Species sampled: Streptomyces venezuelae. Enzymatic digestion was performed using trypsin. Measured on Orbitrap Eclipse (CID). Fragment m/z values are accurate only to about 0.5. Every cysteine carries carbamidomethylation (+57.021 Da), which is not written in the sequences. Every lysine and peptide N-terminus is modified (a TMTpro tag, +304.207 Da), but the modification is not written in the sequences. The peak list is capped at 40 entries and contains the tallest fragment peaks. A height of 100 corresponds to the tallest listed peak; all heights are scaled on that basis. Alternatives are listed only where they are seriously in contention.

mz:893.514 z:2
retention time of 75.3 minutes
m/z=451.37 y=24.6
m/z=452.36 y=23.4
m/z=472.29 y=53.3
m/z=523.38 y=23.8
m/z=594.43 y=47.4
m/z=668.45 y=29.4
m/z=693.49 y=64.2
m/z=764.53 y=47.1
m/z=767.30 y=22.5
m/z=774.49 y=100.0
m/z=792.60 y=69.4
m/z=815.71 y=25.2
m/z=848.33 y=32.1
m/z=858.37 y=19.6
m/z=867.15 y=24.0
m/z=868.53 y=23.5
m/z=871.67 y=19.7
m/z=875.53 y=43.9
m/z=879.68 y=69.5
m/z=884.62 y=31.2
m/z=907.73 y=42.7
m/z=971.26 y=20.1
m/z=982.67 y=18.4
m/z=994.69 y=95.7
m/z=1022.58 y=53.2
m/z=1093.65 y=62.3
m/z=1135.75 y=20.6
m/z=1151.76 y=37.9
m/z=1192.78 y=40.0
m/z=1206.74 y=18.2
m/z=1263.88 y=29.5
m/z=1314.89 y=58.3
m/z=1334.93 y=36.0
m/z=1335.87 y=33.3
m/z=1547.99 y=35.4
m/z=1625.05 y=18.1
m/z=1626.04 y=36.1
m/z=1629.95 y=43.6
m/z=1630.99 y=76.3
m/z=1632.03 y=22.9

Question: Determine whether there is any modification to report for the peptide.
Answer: No modification to report.

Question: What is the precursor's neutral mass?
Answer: 1785.013 Da, from (m/z − 1.00728) × 2.

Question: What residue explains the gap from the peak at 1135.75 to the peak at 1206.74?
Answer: A difference of 70.99 is observed; it matches alanine (A), residue mass 71.04.

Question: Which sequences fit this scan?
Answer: FAAVVDDIAEK [0.99]

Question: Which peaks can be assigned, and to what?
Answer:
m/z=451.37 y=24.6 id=y1
m/z=452.36 y=23.4 id=none
m/z=472.29 y=53.3 id=none
m/z=523.38 y=23.8 id=b2
m/z=594.43 y=47.4 id=b3
m/z=668.45 y=29.4 id=none
m/z=693.49 y=64.2 id=b4
m/z=764.53 y=47.1 id=y4
m/z=767.30 y=22.5 id=none
m/z=774.49 y=100.0 id=b5-H2O
m/z=792.60 y=69.4 id=b5
m/z=815.71 y=25.2 id=none
m/z=848.33 y=32.1 id=none
m/z=858.37 y=19.6 id=none
m/z=867.15 y=24.0 id=none
m/z=868.53 y=23.5 id=none
m/z=871.67 y=19.7 id=none
m/z=875.53 y=43.9 id=none
m/z=879.68 y=69.5 id=y5
m/z=884.62 y=31.2 id=p-H2O(2+)
m/z=907.73 y=42.7 id=b6
m/z=971.26 y=20.1 id=none
m/z=982.67 y=18.4 id=none
m/z=994.69 y=95.7 id=y6
m/z=1022.58 y=53.2 id=b7
m/z=1093.65 y=62.3 id=y7
m/z=1135.75 y=20.6 id=b8
m/z=1151.76 y=37.9 id=none
m/z=1192.78 y=40.0 id=y8
m/z=1206.74 y=18.2 id=b9
m/z=1263.88 y=29.5 id=y9
m/z=1314.89 y=58.3 id=none
m/z=1334.93 y=36.0 id=y10
m/z=1335.87 y=33.3 id=none
m/z=1547.99 y=35.4 id=none
m/z=1625.05 y=18.1 id=none
m/z=1626.04 y=36.1 id=none
m/z=1629.95 y=43.6 id=none
m/z=1630.99 y=76.3 id=none
m/z=1632.03 y=22.9 id=none

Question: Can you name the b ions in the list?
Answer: b2, b3, b4, b5, b6, b7, b8 and b9.

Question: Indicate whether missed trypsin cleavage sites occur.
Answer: No site was missed.

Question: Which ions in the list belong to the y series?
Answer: y1, y4, y5, y6, y7, y8, y9 and y10.

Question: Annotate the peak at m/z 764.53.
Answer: The peak at m/z 764.53 comes from y4, that is, the last 4 residues (IAEK), charge 1+.